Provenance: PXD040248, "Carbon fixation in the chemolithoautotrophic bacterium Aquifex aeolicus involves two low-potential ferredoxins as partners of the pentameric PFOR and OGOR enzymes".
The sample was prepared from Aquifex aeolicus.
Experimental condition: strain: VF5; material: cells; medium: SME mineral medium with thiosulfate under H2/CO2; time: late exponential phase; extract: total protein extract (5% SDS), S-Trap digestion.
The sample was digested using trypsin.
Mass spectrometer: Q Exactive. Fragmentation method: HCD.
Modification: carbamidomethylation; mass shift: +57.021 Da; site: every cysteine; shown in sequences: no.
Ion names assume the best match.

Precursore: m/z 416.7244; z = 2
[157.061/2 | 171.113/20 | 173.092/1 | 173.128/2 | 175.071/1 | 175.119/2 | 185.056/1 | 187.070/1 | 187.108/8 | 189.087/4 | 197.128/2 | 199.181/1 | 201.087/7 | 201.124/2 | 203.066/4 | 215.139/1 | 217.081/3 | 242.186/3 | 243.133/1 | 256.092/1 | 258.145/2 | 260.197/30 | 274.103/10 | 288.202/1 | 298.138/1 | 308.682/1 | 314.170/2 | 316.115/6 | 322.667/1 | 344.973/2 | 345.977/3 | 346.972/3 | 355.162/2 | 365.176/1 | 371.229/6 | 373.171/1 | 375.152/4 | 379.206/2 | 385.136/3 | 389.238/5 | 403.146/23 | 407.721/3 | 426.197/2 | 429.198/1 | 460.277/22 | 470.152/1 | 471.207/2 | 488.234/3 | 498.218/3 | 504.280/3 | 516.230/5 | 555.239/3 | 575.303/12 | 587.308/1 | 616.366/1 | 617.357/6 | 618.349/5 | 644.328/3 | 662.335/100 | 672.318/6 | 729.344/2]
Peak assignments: y2 +LK (260.197) | y3 +E (389.238) | y4 +A (460.277) | y5 +D (575.303) | y6 +S (662.335) | b2 +GL (171.113) | b3 +S (258.145) | b4 +D (373.171) | y2-H2O (242.186) | y3-H2O (371.229) | y6-H2O (644.328) | y6-H2O++ (322.667) | y7-H2O++ (379.206) | b4-H2O (355.162) | b5-H2O (426.197) | b6-H2O (555.239) | p-H2O++ (407.721) | AE-CO internal (173.092) | LS-CO internal (173.128) | SD-CO internal (175.071) | SD-H2O internal (185.056) | DA internal (187.070) | AE internal (201.087) | LS internal (201.124) | SD internal (203.066) | EL-CO internal (215.139) | EL internal (243.133) | SDA-H2O internal (256.092) | SDA internal (274.103) | AEL internal (314.170) | DAE internal (316.115) | SDAE internal (403.146) | DAEL internal (429.198)
Candidate peptides:
- GLSDAELK: 0.99
Modifications: none; Elemental formula: C35H61N9O14; Monoisotopic mass: 831.4338 Da; Share of listed intensity explained: 78%; Bonds covered: 5 of 7; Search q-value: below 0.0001; Source protein: Cytochrome c552 (cycB2, O67504); Residues: 87-94; Organism: Aquifex aeolicus